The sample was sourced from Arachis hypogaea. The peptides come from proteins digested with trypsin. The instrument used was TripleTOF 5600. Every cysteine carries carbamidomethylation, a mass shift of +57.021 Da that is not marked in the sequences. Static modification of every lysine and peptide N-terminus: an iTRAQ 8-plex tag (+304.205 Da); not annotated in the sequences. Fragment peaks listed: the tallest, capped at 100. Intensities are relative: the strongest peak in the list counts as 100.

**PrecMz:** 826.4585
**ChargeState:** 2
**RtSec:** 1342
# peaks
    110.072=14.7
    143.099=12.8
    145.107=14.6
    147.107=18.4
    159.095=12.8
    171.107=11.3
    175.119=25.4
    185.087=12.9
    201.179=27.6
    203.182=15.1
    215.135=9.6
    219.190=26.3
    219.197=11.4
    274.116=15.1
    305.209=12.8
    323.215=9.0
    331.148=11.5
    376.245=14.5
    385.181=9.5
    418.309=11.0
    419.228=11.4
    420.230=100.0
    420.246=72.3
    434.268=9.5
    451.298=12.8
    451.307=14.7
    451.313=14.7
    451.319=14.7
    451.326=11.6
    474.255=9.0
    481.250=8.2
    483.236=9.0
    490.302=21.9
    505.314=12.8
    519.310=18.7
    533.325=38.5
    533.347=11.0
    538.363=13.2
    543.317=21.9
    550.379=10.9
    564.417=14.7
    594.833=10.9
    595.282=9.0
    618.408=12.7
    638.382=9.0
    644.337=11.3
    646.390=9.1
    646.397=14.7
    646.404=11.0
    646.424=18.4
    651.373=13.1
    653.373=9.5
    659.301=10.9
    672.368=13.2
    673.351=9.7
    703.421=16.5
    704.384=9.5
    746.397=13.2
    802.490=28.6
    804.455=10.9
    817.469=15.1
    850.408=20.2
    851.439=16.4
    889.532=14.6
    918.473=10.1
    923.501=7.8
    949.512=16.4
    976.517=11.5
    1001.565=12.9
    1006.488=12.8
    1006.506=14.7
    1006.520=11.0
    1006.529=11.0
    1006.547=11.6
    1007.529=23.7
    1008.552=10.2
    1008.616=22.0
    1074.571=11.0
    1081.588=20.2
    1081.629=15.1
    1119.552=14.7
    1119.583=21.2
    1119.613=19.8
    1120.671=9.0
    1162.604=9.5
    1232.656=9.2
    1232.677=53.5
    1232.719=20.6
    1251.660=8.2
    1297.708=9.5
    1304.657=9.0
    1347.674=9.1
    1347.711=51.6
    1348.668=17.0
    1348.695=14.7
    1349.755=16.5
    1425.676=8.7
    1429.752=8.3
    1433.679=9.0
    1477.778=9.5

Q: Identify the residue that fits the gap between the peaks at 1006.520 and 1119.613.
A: Between the peaks lies a gap of 113.093, matching leucine or isoleucine (L/I), for which the residue mass is 113.084.

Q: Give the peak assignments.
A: y1 (175.119) | y4 (490.302) | y9 (949.512) | y10 (1006.520) | y11 (1119.613) | y12 (1232.677) | b1 (420.246) | b2 (533.325) | b3 (646.404) | b4 (703.421) | b5 (802.490) | b6 (889.532) | b9 (1162.604) | b12 (1477.778) | a3 (618.408) | p-H2O²⁺ (817.469)

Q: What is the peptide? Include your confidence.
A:
1. DILGVSSGETTLR, 99%

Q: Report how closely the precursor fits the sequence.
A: Referenced to the computed m/z of 826.4620, the error is -4.3 ppm.

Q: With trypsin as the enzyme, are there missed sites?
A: Zero missed sites.

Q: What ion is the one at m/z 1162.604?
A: The peak at m/z 1162.604 comes from b9, that is, the first 9 residues (DILGVSSGE), charge 1+.